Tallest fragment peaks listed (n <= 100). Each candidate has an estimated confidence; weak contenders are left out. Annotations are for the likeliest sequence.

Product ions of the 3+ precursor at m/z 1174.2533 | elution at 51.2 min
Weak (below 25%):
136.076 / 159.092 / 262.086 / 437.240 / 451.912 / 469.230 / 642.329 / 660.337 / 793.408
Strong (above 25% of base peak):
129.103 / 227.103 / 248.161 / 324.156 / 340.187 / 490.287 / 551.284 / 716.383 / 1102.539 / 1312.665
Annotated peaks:
y2	248.161
y4	490.287
y6	716.383
y10	1102.539
b6	660.337
b11	1312.665
y1-H2O	129.103
b6-H2O	642.329
internal PE	227.103
internal TC[Carbamidomethyl]	262.086
internal PPE	324.156
internal PEI	340.187
internal PPEI	437.240
internal PELE	469.230
internal PPEIN	551.284
Y immonium	136.076
W immonium	159.092
Putative IDs:
1) VSVTC[Carbamidomethyl]LVKDFYPPEINIEWQSNGQPELETK: uncertain
Precursor neutral mass: 3519.738 Da

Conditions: organism=Equus caballus. The proteins were cleaved with trypsin. Run on Q Exactive.